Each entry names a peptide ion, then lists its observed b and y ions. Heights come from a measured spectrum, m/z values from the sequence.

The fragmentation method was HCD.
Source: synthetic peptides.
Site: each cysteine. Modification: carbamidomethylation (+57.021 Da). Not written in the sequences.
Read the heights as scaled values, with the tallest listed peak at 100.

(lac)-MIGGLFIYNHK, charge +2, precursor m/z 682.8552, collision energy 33
147.113;11 = y1
204.069;20 = b1
284.172;30 = y2
317.153;35 = b2
374.174;46 = b3
398.215;27 = y3
411.219;7 = y6²⁺
431.196;62 = b4
467.761;3 = y7²⁺
496.272;4 = y8²⁺
524.782;10 = y9²⁺
544.280;13 = b5
561.278;45 = y4
581.324;5 = y10²⁺
674.362;36 = y5
691.348;3 = b6
821.430;58 = y6
934.515;12 = y7
991.536;23 = y8
1048.557;100 = y9
1161.641;13 = y10

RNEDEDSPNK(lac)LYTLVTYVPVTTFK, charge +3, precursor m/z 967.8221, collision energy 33
147.113;4 = y1
271.151;1 = b2
294.181;8 = y2
298.176;9 = y5²⁺
346.703;1 = y6²⁺
395.229;11 = y3
396.237;3 = y7²⁺
400.194;3 = b3
472.191;1 = b8²⁺
496.277;22 = y4
515.221;10 = b4
529.213;1 = b9²⁺
595.345;2 = y5
629.271;93 = b10²⁺
644.263;5 = b5
685.813;19 = b11²⁺
692.398;100 = y6
759.290;27 = b6
767.344;6 = b12²⁺
791.466;26 = y7
817.868;9 = b13²⁺
846.322;26 = b7
874.410;1 = b14²⁺
923.945;1 = b15²⁺
943.375;1 = b8
954.529;27 = y8
974.468;1 = b16²⁺
1055.577;50 = y9
1057.418;21 = b9
1154.646;36 = y10
1257.534;34 = b10
1267.730;9 = y11
1368.777;9 = y12
1370.618;26 = b11
1531.841;5 = y13
1533.682;7 = b12
1634.729;3 = b13
1644.925;1 = y14
1747.813;2 = b14

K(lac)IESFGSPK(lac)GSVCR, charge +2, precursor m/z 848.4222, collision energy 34
175.119;85 = y1
314.207;100 = b2
443.250;47 = b3
530.282;14 = b4
1019.494;70 = y9
1166.562;51 = y10
1495.721;10 = y13

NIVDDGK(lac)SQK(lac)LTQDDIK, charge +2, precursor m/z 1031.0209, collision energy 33
147.113;34 = y1
228.134;100 = b2
260.197;44 = y2
490.251;23 = y4
719.357;88 = y6
832.441;39 = y7
1032.557;31 = y8
1247.648;50 = y10
1734.839;18 = y14

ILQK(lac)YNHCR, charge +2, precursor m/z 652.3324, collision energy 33
175.119;100 = y1
227.175;10 = b2
355.234;19 = b3
949.431;14 = y6

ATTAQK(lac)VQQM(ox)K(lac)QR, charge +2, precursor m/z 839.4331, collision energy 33
175.119;77 = y1
303.178;27 = y2
503.294;31 = y3
650.329;45 = y4
906.446;100 = y6
1005.515;94 = y7
1205.631;71 = y8
1333.689;30 = y9